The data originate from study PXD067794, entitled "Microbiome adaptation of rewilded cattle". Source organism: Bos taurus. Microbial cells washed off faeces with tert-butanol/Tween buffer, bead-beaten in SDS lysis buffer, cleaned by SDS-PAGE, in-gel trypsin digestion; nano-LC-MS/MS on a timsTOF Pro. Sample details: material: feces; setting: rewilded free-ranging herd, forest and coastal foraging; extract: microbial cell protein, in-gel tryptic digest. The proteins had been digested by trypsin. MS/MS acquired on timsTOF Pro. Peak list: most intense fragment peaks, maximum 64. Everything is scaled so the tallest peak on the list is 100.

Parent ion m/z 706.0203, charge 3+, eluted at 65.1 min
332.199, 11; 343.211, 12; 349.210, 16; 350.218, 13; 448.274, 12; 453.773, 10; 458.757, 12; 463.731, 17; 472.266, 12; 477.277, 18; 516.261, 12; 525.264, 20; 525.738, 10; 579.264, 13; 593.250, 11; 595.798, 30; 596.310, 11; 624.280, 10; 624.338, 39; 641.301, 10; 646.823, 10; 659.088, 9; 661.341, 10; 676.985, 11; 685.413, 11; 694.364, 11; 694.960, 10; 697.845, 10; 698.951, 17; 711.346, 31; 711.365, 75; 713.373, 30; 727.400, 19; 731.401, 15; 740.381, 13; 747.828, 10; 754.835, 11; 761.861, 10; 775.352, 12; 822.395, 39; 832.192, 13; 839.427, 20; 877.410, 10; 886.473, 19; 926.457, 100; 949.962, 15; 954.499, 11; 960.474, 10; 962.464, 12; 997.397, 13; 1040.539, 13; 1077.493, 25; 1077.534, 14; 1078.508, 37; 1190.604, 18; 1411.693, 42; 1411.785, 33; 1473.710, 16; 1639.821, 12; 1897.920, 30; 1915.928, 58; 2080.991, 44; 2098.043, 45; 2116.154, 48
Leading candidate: SLFEKEVDELSQSFQTTK (probable)
Mods: none | Molecular formula: C93H146N22O34 | Calculated monoisotopic mass: 2115.0372 Da | Error: +0.9 ppm | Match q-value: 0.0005 | From protein: Niban apoptosis regulator 1 (NIBAN1, F1N2F1) | Protein positions: 472-489 | Organism: Bos taurus | Measured neutral mass: 2115.039 Da | Order not shown by the fragments: S1-L2, F3-E4, K5-E9, F14-Q15, T16-K18
Explained peaks:
  349.210 y3
  624.338 y5
  711.365 y6
  839.427 y7
  926.457 y8
  463.731 y8 2+
  1639.821 y14
  1915.928 y16
  1077.493 b9
  1190.604 b10
  595.798 b10 2+
  822.395 y7-NH3
  1897.920 y16-H2O
  949.962 y16-NH3 2+